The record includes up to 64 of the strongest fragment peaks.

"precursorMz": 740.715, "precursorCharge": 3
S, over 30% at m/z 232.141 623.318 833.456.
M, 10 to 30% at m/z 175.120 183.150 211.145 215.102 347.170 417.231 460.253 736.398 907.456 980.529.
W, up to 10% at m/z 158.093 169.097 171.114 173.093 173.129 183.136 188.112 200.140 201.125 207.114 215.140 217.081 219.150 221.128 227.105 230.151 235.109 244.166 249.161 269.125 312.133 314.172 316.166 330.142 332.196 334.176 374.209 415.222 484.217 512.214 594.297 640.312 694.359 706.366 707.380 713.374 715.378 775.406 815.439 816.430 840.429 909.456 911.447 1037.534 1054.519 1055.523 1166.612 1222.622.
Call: DVVTKYSNFVSFPLYLN[+0.9840]GR
Certainty: 0.99
PTMs: deamidation on N17 | Theoretical neutral mass: 2219.1263 Da | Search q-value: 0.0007 | Protein: Heat shock protein 75 kDa, mitochondrial (TRAP1, Q12931) | Taxon: Homo sapiens | Precursor neutral mass: 2219.123 Da | Stretches of unproven order: D1-V2, K5-Y6, S7-N8, V10-S11
Ion assignments: 833.456 y7; 232.141 y2; 623.318 y5; 736.398 y6; 347.170 y3; 183.150 internal-PL-CO; 215.102 b2; 211.145 internal-PL; 907.456 b8; 460.253 y4; 980.529 y8; 417.231 y7^2; 175.120 y1; 1055.523 b9 isotope; 374.209 internal-PLY; 1054.519 b9; 314.172 b3; 415.222 b4; 230.151 internal-TK; 158.093 y1-NH3; 207.114 internal-SF-CO; 201.125 internal-VT; 775.406 b7-H2O; 1166.612 y10; 512.214 internal-YSNF; 330.142 y3-NH3; 316.166 internal-FVS-H2O; 1222.622 b11-H2O; 706.366 b6; 694.359 b12^2; 816.430 y7-NH3; 173.129 internal-VT-CO; 235.109 internal-SF; 334.176 internal-FVS

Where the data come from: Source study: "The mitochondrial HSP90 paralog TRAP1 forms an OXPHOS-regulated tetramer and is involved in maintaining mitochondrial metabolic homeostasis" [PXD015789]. The biological source of the sample is Homo sapiens. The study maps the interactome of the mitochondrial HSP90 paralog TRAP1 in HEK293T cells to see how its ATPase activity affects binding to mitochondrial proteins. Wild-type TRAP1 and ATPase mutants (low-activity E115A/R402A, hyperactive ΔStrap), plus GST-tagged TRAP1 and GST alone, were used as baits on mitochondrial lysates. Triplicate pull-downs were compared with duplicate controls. The sample: strain: HEK293T; material: mitochondrial lysate pull-down; treatment: bait: TRAP1 wild type. Digestion protease: trypsin. Setup: Q Exactive, HCD.